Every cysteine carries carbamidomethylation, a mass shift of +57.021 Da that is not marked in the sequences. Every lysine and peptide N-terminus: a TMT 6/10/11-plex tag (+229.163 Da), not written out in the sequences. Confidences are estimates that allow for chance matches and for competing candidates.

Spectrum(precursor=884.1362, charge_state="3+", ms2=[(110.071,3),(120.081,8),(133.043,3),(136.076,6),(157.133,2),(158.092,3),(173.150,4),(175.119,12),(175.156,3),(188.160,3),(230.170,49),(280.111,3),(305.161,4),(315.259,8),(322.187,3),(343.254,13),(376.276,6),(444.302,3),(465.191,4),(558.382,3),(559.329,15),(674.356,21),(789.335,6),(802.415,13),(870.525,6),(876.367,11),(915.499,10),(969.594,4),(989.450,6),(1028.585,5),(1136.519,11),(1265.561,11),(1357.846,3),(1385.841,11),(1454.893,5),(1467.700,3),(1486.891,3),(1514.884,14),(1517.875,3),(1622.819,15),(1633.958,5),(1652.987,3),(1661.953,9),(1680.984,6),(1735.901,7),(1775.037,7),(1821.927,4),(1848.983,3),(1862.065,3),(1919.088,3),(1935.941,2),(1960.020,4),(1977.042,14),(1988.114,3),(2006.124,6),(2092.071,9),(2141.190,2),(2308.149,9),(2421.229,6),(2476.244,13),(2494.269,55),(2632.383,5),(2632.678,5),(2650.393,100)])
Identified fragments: 120.081 imm(F), 133.043 imm(C(cam)), 136.076 imm(Y), 158.092 y1-NH3, 175.119 y1, 230.170 cleaved tag, 305.161 y2-NH3, 315.259 a1, 322.187 y2, 343.254 b1, 444.302 b2, 465.191 y3-NH3, 559.329 b3, 674.356 b4, 789.335 y6, 802.415 b5, 876.367 y7, 915.499 b6, 989.450 y8, 1028.585 b7, 1136.519 y9, 1265.561 y10, 1357.846 a8, 1385.841 b8, 1486.891 a9, 1514.884 b9, 1622.819 y11, 1633.958 a10, 1661.953 b10, 1735.901 y12, 1775.037 b11, 1848.983 y13, 1862.065 b12, 1919.088 b13, 1960.020 y14-NH3, 1977.042 y14, 1988.114 b14-H2O, 2006.124 b14, 2092.071 y15, 2308.149 y17, 2650.393 prec
Likeliest peptide: LTDDQLIKEFLSGSYCFR (confidence 99%)
Chemical formula: C114[13C]8H190N26[15N]2O35S; Precursor mass error: -0.4 ppm; Bond coverage: 16 of 17; Source protein: Endoplasmic reticulum lectin 1 (ERLEC1, Q96DZ1); Location: 329-346; Protein's organism: Homo sapiens; Measured neutral mass: 2649.387 Da

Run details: Sampled organism(s): Homo sapiens. Sample conditions: material: esophageal biopsy; multiplexed: Barrett's esophagus, paired adjacent normal and non-Barrett's control biopsies. Digestion: trypsin. Mass spectrometer: Q Exactive HF-X. The software merged each recognised isotope cluster into one peak at charge 1.